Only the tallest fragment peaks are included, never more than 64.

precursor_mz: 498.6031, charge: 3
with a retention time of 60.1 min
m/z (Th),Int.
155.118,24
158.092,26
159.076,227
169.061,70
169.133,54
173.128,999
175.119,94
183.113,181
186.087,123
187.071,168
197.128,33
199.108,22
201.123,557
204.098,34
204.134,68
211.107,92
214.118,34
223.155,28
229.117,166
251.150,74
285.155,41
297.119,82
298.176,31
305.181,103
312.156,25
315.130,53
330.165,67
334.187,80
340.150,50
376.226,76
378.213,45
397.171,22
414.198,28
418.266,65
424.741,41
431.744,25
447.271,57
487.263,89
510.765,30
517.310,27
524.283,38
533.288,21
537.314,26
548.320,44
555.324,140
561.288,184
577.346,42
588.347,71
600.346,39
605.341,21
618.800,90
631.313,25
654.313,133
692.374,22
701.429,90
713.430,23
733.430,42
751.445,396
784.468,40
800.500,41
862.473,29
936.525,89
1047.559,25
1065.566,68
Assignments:
| m/z | ion |
|---|---|
| 158.092 | int. GQ-CO |
| 159.076 | int. TG |
| 169.061 | int. EG-H2O |
| 169.133 | int. PV-CO |
| 173.128 | a2 |
| 183.113 | b2-H2O |
| 186.087 | int. GQ |
| 187.071 | int. EG |
| 197.128 | int. PV |
| 201.123 | b2 |
| 204.134 | y2 |
| 211.107 | int. VE-H2O |
| 223.155 | int. HL-CO |
| 229.117 | int. VE |
| 251.150 | int. HL |
| 297.119 | int. EGQ-H2O |
| 305.181 | y3 |
| 312.156 | b3-H2O |
| 315.130 | int. EGQ |
| 330.165 | b3 |
| 334.187 | int. PVH |
| 376.226 | y7(2+) |
| 414.198 | int. VEGQ |
| 418.266 | y4 |
| 431.744 | y8-NH3(2+) |
| 447.271 | int. PVHL |
| 524.283 | y10-H2O(2+) |
| 533.288 | y10(2+) |
| 537.314 | y5-H2O |
| 548.320 | int. PVHLT |
| 555.324 | y5 |
| 605.341 | int. PVHLTG |
| 733.430 | y7-H2O |
| 751.445 | y7 |
| 862.473 | y8-NH3 |
| 936.525 | y9 |
| 1047.559 | y10-H2O |
| 1065.566 | y10 |
Sequence: TVEVEGQPVHLTGK, 99%
Modified residues: none
Elemental formula: C65H108N18O22
Bonds covered: 9 of 13
Species: Ruegeria pomeroyi
Measured neutral mass: 1492.787 Da
Residues the ladder does not order: T1-V2, G6-Q7, P8-V9, G13-K14

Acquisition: Organisms in this study: Alteromonas macleodii and Ruegeria pomeroyi DSS-3. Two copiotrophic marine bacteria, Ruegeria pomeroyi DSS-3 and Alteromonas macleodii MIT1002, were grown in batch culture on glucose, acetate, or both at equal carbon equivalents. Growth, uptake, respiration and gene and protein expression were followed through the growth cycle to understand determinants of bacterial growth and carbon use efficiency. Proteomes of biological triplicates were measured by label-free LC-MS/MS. Experimental condition: strain: DSS-3; material: cells; medium: acetate. Proteolysis was carried out with trypsin. The spectra were recorded on Orbitrap Fusion.